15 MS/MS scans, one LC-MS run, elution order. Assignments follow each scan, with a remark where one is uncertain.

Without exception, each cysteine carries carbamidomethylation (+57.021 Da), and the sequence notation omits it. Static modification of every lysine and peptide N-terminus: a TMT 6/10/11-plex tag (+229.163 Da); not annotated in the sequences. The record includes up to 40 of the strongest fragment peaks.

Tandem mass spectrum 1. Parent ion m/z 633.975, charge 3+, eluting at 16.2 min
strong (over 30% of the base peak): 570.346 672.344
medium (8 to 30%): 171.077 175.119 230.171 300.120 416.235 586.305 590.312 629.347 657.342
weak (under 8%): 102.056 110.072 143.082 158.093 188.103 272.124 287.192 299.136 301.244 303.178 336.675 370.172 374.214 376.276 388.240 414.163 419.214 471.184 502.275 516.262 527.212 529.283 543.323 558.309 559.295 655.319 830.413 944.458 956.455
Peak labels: 102.06 is imm E, 158.09 is y1-NH3, 175.12 is y1, 230.17 is tag ion, 272.12 is int GTP[Oxidation], 287.19 is b1, 299.14 is int P[Oxidation]GQ, 300.12 is int EP[Oxidation]G, 303.18 is y3, 336.68 is y7(2+), 370.17 is int P[Oxidation]GQA, 374.21 is y4, 388.24 is a2, 414.16 is int P[Oxidation]GEN, 416.24 is b2, 471.18 is int P[Oxidation]GENG, 502.28 is y5, 529.28 is b3, 558.31 is a4, 559.30 is y6, 586.31 is b4, 629.35 is a5, 655.32 is y7-NH3, 657.34 is b5, 672.34 is y7, 830.41 is y9, 944.46 is y10, 956.46 is b8
Proposed peptides:
- GEP[Oxidation]GAP[Oxidation]GENGTP[Oxidation]GQAGAR: 75%
- anything else: 25%

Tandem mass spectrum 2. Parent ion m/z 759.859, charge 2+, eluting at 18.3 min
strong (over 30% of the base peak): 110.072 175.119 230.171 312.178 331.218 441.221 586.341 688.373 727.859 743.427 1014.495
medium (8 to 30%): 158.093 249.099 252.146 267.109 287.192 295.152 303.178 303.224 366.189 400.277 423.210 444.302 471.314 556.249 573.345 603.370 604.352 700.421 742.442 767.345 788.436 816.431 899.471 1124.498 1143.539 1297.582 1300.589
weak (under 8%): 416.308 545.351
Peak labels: 110.07 is imm H, 158.09 is y1-NH3, 175.12 is y1, 230.17 is tag ion, 249.10 is int EH-H2O, 267.11 is int EH, 295.15 is y2-NH3, 303.22 is a1, 312.18 is y2, 331.22 is b1, 416.31 is a2, 423.21 is y3-H2O, 441.22 is y3, 444.30 is b2, 545.35 is a3, 556.25 is y4, 573.35 is b3, 688.37 is b4, 727.86 is parent-CH4SO(2+), 767.35 is y6-CH4SO, 788.44 is a5, 816.43 is b5, 899.47 is b6-CH4SO, 1014.50 is b7-CH4SO, 1124.50 is y9-CH4SO, 1143.54 is b8-CH4SO
Proposed peptides:
- TLEDQM[Oxidation]N[Deamidated]EHR: 99%

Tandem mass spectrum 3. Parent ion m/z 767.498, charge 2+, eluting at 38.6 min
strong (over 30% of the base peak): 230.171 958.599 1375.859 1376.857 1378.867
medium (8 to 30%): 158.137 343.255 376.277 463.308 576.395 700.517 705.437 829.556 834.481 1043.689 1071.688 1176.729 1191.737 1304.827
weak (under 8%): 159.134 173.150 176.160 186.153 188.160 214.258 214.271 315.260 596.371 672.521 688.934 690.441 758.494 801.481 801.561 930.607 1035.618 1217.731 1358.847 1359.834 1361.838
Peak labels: 230.17 is tag ion, 315.26 is a1, 343.26 is b1, 376.28 is y1, 463.31 is y2, 576.40 is y3, 596.37 is y6(2+), 672.52 is a2, 700.52 is b2, 705.44 is y4, 758.49 is parent-H2O(2+), 801.56 is a3, 829.56 is b3, 834.48 is y5, 930.61 is a4, 958.60 is b4, 1043.69 is a5, 1071.69 is b5, 1191.74 is y6
Proposed peptides:
- LKEEISK: 90%

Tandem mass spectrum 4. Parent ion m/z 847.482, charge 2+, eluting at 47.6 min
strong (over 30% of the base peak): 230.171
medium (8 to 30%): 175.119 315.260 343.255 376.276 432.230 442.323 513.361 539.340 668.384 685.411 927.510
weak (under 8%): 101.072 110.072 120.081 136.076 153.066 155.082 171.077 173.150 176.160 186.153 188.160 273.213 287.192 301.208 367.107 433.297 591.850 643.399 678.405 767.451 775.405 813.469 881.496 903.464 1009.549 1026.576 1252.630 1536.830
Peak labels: 101.07 is imm Q, 136.08 is imm Y, 230.17 is tag ion, 315.26 is a1, 343.26 is b1, 376.28 is y1, 442.32 is b2, 513.36 is b3, 539.34 is y2, 668.38 is y3, 685.41 is b5, 767.45 is y4, 813.47 is b6, 881.50 is y5, 927.51 is b7, 1009.55 is y6, 1026.58 is b8, 1252.63 is y9
Proposed peptides:
- IVAGDQNVEYK: 99%

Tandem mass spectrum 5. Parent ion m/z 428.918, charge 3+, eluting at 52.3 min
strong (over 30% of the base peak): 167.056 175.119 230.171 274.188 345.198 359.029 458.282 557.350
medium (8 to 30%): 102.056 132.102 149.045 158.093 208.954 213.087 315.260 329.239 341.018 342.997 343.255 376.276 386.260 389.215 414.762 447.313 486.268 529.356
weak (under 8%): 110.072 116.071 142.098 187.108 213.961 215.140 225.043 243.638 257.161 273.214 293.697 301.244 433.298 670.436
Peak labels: 102.06 is imm E, 158.09 is y1-NH3, 175.12 is y1, 213.09 is int PD, 230.17 is tag ion, 243.64 is y4(2+), 257.16 is y2-NH3, 274.19 is y2, 345.20 is b1, 389.22 is y3, 458.28 is b2, 486.27 is y4, 529.36 is a3, 557.35 is b3, 670.44 is b4
Proposed peptides:
- DLVIEPDVR: 99%

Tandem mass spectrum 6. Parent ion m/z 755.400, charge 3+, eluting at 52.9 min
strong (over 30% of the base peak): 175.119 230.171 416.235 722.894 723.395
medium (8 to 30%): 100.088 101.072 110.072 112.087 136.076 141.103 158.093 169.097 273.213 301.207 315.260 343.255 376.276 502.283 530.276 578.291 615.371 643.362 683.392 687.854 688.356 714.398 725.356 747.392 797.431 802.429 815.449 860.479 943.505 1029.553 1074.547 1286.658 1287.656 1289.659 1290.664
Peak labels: 101.07 is imm Q, 112.09 is imm R-NH3, 158.09 is y1-NH3, 175.12 is y1, 230.17 is tag ion, 315.26 is a1, 343.26 is b1, 578.29 is y6, 683.39 is b4-CH4SO, 725.36 is y7, 747.39 is b4, 860.48 is b5
Proposed peptides:
- IM[Oxidation]EQIPAPAQNTFSASSAR: 70%
- anything else: 30%

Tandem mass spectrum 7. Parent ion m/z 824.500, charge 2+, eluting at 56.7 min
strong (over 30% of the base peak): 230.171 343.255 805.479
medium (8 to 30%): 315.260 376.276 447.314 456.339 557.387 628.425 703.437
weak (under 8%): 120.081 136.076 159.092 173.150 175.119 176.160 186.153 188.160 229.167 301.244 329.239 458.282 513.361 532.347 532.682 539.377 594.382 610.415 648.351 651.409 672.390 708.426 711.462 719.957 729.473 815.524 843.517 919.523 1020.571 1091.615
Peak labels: 120.08 is imm F, 230.17 is tag ion, 315.26 is a1, 343.26 is b1, 376.28 is y1, 447.31 is y2, 456.34 is b2, 539.38 is b3-H2O, 557.39 is b3, 594.38 is y3, 610.42 is b4-H2O, 628.43 is b4, 651.41 is y4, 708.43 is y5, 711.46 is b5-H2O, 729.47 is b5, 805.48 is y6, 815.52 is a6, 843.52 is b6, 919.52 is y7, 1020.57 is y8, 1091.62 is y9
Proposed peptides:
- ILTATNPGGFAK: 99%

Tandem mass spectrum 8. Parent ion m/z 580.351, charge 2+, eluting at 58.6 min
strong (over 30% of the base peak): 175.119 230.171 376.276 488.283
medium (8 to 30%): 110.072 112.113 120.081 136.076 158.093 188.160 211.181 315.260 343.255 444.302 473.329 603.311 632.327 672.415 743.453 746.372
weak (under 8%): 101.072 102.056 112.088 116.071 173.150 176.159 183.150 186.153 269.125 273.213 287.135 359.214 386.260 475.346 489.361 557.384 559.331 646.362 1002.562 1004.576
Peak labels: 102.06 is imm E, 112.09 is imm R-NH3, 158.09 is y1-NH3, 175.12 is y1, 230.17 is tag ion, 287.14 is y2-NH3, 315.26 is a1, 343.26 is b1, 444.30 is b2, 488.28 is y4, 557.38 is b3, 603.31 is y5, 672.42 is b4, 743.45 is b5
Proposed peptides:
- LTIN[Deamidated]ALER: 98%

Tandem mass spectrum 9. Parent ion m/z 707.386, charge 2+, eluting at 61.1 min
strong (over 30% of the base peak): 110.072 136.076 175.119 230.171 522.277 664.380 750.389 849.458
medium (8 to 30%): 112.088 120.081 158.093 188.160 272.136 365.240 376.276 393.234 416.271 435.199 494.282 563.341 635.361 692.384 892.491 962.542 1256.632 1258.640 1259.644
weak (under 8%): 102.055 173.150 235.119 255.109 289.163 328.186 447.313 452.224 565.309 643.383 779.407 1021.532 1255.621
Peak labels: 102.06 is imm E, 112.09 is imm R-NH3, 136.08 is imm Y, 158.09 is y1-NH3, 175.12 is y1, 230.17 is tag ion, 272.14 is y2-NH3, 289.16 is y2, 328.19 is int IN[Deamidated]V, 365.24 is a1, 393.23 is b1, 435.20 is y3-NH3, 452.22 is y3, 494.28 is a2, 522.28 is b2, 565.31 is y4, 635.36 is b3, 664.38 is y5, 750.39 is b4, 779.41 is y6, 849.46 is b5, 892.49 is y7, 962.54 is b6, 1021.53 is y8
Proposed peptides:
- YEIN[Deamidated]VLYNR: 99%

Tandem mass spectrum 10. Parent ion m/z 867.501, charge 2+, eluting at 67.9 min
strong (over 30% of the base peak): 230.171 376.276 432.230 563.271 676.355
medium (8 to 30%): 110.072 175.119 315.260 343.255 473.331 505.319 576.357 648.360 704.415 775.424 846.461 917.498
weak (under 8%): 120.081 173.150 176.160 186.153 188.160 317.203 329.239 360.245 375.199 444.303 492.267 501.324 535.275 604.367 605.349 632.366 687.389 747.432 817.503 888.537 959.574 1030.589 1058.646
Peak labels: 230.17 is tag ion, 317.20 is b1, 376.28 is y1, 432.23 is b2, 505.32 is y2, 535.28 is a3, 563.27 is b3, 576.36 is y3, 648.36 is a4, 676.36 is b4, 687.39 is y4-NH3, 704.42 is y4, 747.43 is a5, 775.42 is b5, 817.50 is y5, 846.46 is b6, 888.54 is y6, 917.50 is b7, 959.57 is y7, 1030.59 is b8, 1058.65 is y8
Proposed peptides:
- SDMIVAAIQAEK: 99%

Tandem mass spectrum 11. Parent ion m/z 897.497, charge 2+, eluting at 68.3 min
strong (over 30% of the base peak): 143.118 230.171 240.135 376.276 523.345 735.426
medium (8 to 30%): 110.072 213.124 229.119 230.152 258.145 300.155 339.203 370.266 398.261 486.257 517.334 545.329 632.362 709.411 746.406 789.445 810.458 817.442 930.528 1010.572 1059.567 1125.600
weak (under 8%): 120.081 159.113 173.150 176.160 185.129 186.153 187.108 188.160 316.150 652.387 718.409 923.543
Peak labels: 120.08 is imm F, 230.17 is tag ion, 370.27 is a2, 376.28 is y1, 398.26 is b2, 517.33 is a3, 523.35 is y2, 545.33 is b3, 632.36 is b4, 718.41 is a5, 735.43 is y4, 746.41 is b5, 789.45 is a6, 817.44 is b6, 930.53 is b7, 1059.57 is b8
Proposed peptides:
- PAFSNALEPDFK: 99%

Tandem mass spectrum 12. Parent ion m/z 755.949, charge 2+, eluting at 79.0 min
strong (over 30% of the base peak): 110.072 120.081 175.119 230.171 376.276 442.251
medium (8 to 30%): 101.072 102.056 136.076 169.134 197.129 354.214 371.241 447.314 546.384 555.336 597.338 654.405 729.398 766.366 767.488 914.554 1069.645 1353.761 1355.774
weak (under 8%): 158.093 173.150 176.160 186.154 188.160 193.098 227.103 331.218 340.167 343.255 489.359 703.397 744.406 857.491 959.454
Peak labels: 102.06 is imm E, 120.08 is imm F, 158.09 is y1-NH3, 169.13 is int PV-CO, 175.12 is y1, 197.13 is int PV, 227.10 is int PE, 230.17 is tag ion, 354.21 is y3-NH3, 371.24 is y3, 442.25 is b2, 555.34 is b3, 597.34 is y5, 654.41 is b4, 744.41 is y6, 767.49 is b5, 857.49 is y7, 914.55 is b6, 1069.65 is y9
Proposed peptides:
- PDIVLFPEPVR: 99%

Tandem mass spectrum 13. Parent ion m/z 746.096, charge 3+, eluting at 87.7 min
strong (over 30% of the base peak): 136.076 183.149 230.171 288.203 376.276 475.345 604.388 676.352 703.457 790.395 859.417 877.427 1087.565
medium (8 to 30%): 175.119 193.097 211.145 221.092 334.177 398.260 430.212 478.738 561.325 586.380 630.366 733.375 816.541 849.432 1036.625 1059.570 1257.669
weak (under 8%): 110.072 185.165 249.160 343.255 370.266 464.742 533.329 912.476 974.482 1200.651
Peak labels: 136.08 is imm Y, 183.15 is int PI-CO, 193.10 is int GY-CO, 211.15 is int PI, 221.09 is int GY, 230.17 is tag ion, 334.18 is int IGY, 370.27 is a2, 376.28 is y1, 398.26 is b2, 475.35 is y2, 533.33 is a3, 561.33 is b3, 586.38 is y3-H2O, 604.39 is y3, 676.35 is b4, 703.46 is y4, 733.38 is b5, 790.40 is b6, 816.54 is y5, 849.43 is a7, 859.42 is b7-H2O, 877.43 is b7, 974.48 is b8, 1036.63 is y7, 1059.57 is a9, 1087.57 is b9, 1200.65 is b10, 1257.67 is b11
Proposed peptides:
- PAYDGGSPIIGYLVEVK: 99%

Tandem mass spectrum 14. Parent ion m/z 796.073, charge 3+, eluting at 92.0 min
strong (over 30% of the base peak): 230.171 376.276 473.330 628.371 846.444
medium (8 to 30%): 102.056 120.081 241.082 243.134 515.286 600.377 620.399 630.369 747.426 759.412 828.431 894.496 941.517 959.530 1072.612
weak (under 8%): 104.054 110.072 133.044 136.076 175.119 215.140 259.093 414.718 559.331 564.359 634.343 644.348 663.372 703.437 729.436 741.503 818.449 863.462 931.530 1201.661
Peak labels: 102.06 is imm E, 104.05 is imm M, 120.08 is imm F, 133.04 is imm C(cam), 215.14 is int LE-CO, 230.17 is tag ion, 241.08 is int EE-H2O, 243.13 is int LE, 259.09 is int EE, 376.28 is y1, 473.33 is y2, 515.29 is b3, 600.38 is a4, 620.40 is y3, 628.37 is b4, 703.44 is y4-CH4SO, 759.41 is b5, 818.45 is a6, 828.43 is b6-H2O, 846.44 is b6, 863.46 is y5-CH4SO, 931.53 is a7, 941.52 is b7-H2O, 959.53 is b7, 1072.61 is b8, 1201.66 is b9
Proposed peptides:
- PMGIMSILEEECM[Oxidation]FPK: 99%

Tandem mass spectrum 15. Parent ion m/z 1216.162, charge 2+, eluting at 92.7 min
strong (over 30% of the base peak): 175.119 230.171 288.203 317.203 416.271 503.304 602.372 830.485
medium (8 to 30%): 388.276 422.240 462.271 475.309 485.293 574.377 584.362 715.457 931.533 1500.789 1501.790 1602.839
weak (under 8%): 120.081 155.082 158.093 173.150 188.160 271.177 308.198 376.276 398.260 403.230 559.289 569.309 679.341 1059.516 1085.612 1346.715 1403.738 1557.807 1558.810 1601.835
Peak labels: 120.08 is imm F, 155.08 is int PG, 158.09 is y1-NH3, 175.12 is y1, 230.17 is tag ion, 271.18 is y2-NH3, 288.20 is y2, 308.20 is int PPI, 317.20 is b1, 388.28 is a2, 398.26 is b2-H2O, 403.23 is y3, 416.27 is b2, 422.24 is int PPIN, 462.27 is int PGPPI, 475.31 is a3, 485.29 is b3-H2O, 503.30 is b3, 569.31 is int PPINF, 574.38 is a4, 584.36 is b4-H2O, 602.37 is b4, 679.34 is y5, 715.46 is b5, 830.49 is b6, 931.53 is b7, 1085.61 is b9, 1346.72 is y11, 1403.74 is y12, 1500.79 is y13, 1501.79 is y13 13C, 1601.84 is y14, 1602.84 is y14 13C
Proposed peptides:
- SVSVLDTPGPPINFVFEDIR: 99%

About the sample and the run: The sample was prepared from Mus musculus. Sample details: material: skeletal muscle. The digesting enzyme was trypsin. The instrument in this experiment was Q Exactive HF.